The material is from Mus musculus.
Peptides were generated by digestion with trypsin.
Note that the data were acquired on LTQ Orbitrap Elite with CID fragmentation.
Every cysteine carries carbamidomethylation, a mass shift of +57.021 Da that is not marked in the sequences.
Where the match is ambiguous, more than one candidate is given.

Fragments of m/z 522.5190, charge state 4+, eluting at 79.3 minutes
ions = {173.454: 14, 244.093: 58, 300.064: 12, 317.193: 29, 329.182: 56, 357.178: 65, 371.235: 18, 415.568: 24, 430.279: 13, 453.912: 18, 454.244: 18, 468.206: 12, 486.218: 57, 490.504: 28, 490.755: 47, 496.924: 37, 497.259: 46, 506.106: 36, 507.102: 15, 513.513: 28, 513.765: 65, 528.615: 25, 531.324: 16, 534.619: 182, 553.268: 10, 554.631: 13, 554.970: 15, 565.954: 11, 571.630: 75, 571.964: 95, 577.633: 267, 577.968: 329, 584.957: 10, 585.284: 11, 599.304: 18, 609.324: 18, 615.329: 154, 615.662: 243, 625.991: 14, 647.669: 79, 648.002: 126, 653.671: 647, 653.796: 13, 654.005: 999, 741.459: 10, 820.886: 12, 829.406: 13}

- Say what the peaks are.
  - y3, 317.193
- y4, 430.279
- y5, 531.324
- y7, 741.459
- y7++, 371.235
- y12+++, 415.568
- y13+++, 453.912
- y14+++, 496.924
- y15+++, 534.619
- y16+++, 577.633
- y17+++, 615.329
- y18+++, 653.671
- y18++++, 490.504
- b3, 244.093
- b4, 357.178
- b5, 486.218
- b6, 599.304
- b16+++, 553.268
- b5-H2O, 468.206
- a4, 329.182
- y13+++ isotope, 454.244
- y18++++ isotope, 490.755
- y14+++ isotope, 497.259
- y16+++ isotope, 577.968
- y17+++ isotope, 615.662
- y18+++ isotope, 654.005

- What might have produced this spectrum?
  GADLEIEDAHGHTPLTLAAR
Assignment confidence: 0.99